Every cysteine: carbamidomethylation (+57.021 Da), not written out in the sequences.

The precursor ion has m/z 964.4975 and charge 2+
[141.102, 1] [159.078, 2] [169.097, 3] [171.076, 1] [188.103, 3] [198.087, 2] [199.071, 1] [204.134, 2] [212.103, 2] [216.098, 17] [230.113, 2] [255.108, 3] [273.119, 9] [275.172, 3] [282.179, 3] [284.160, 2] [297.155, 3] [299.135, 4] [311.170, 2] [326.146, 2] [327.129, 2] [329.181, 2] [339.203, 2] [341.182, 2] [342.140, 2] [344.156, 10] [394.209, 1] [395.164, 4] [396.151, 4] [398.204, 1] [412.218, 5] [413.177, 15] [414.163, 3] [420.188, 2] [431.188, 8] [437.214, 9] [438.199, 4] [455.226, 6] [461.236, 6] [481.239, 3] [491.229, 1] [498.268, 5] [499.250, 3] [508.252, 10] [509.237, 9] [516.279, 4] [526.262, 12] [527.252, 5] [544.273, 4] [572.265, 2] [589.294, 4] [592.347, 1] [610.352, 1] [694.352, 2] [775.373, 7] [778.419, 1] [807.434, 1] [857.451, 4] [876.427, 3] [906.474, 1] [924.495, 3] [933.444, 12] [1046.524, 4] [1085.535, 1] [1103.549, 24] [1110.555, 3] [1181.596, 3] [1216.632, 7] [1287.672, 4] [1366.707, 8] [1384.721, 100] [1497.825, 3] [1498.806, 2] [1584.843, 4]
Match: NTGASIPAIGLGTWQGEAGK (0.99)
Modified residues: none
Molecular formula: C84H134N24O28
Precursor error: +0.3 ppm
Bond coverage: 16 of 19
Order not fixed by the main ion series: N1-T2, G16-E17, G19-K20
Assignments: 204.134 is y2; 275.172 is y3; 461.236 is y5; 589.294 is y6; 775.373 is y7; 876.427 is y8; 933.444 is y9; 1046.524 is y10; 1103.549 is y11; 1216.632 is y12; 1287.672 is y13; 1384.721 is y14; 1584.843 is y16; 216.098 is b2; 273.119 is b3; 344.156 is b4; 431.188 is b5; 544.273 is b6; 572.265 is y6-NH3; 1085.535 is y11-H2O; 1366.707 is y14-H2O; 198.087 is b2-H2O; 199.071 is b2-NH3; 255.108 is b3-H2O; 326.146 is b4-H2O; 327.129 is b4-NH3; 413.177 is b5-H2O; 414.163 is b5-NH3; 526.262 is b6-H2O; 527.252 is b6-NH3; 694.352 is b8-H2O; 807.434 is b9-H2O; 188.103 is a2; 516.279 is a6; 141.102 is int(PA-CO); 159.078 is int(TG); 169.097 is int(PA); 212.103 is int(TGA-H2O); 230.113 is int(TGA); 282.179 is int(IPA); 329.181 is int(GASI); 339.203 is int(PAIG)

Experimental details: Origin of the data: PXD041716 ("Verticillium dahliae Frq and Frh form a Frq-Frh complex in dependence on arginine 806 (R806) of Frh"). The specimen is from Verticillium dahliae JR2. Recorded for this sample: strain: JR2; material: mycelium; medium: simulated xylem medium; time: 2 days; extract: GFP pull-down eluate. Proteolytic enzyme: trypsin. Acquired on Q Exactive HF. Note that fragments of known charge are reported as if singly charged.